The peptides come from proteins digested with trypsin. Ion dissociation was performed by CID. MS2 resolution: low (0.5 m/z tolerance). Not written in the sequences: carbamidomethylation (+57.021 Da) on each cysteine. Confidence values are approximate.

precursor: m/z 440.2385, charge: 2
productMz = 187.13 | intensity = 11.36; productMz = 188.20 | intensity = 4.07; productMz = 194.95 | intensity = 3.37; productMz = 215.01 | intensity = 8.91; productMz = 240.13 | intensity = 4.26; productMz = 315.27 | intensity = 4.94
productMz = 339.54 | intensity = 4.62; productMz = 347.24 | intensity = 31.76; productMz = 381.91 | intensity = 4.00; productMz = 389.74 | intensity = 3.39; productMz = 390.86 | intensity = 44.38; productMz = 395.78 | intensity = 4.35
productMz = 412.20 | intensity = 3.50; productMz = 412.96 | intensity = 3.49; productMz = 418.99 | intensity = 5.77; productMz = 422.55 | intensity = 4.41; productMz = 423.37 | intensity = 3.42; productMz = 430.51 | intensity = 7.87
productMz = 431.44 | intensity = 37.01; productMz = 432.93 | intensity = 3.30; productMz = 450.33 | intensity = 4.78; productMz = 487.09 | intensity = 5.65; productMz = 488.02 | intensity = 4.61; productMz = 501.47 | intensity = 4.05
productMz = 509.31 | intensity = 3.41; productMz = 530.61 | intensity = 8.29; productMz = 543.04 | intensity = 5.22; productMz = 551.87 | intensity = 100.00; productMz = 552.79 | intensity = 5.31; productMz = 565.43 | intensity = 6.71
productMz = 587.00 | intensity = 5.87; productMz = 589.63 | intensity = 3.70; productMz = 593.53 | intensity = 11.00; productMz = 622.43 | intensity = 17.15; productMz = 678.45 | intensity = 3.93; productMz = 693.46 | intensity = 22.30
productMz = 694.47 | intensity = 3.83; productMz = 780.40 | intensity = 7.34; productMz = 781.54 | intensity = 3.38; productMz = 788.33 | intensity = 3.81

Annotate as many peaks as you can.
[(450.33, "y3"), (565.43, "y4"), (622.43, "y5"), (693.46, "y6"), (347.24, "y6²⁺"), (780.40, "y7"), (390.86, "y7²⁺"), (187.13, "b2"), (315.27, "b4"), (240.13, "b3-H2O"), (412.20, "b5-H2O"), (431.44, "precursor-H2O²⁺"), (694.47, "y6+i"), (781.54, "y7+i")]

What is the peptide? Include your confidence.
VSAGDFKR, 99%

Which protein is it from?
Large ribosomal subunit protein bL35 (rpmI, P55874), residues 50 to 57.

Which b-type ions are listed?
b2 and b4.